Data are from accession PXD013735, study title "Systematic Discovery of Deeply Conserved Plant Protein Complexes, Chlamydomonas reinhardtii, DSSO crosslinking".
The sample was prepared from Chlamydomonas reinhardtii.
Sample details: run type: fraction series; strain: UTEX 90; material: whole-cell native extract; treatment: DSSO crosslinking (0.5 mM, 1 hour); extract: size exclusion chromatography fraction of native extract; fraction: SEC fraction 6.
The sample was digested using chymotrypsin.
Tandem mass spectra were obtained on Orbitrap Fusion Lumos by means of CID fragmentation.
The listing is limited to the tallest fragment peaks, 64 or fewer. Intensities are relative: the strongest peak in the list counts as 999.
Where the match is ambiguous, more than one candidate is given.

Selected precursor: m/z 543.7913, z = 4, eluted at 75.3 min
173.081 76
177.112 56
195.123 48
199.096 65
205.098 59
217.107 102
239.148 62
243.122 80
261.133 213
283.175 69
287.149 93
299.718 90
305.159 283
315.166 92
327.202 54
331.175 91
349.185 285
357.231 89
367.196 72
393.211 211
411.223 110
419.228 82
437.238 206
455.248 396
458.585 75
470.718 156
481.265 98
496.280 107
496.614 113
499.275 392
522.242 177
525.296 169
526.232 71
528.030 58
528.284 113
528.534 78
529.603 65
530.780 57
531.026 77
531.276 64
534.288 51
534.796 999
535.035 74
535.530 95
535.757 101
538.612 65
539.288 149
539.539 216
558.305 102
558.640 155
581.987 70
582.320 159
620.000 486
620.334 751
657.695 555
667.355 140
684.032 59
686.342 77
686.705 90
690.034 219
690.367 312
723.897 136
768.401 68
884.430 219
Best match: NSLNAWLPRYEDDLPKKL (prob. 99%)
PTMs: none; Monoisotopic mass: 2171.1375 Da; Precursor error: -0.6 ppm; Intensity explained: 31%; Protein match: Uncharacterized protein (CHLRE_11g467535v5, A8JF47); Position in protein: 286-303; Organism: Chlamydomonas reinhardtii
Ions assigned:
ion	m/z
y(5)^2	299.718
b(3)	315.166
y(6)^2	357.231
y(11)^3	458.585
y(12)^3	496.280
y(12)^3+i	496.614
precursor-H2O^4	539.288
precursor-NH3^4	539.539
y(13)^3	558.305
y(13)^3+i	558.640
y(14)^3	581.987
y(15)^3	620.000
y(15)^3+i	620.334
y(16)^3	657.695
y(17)^3	686.705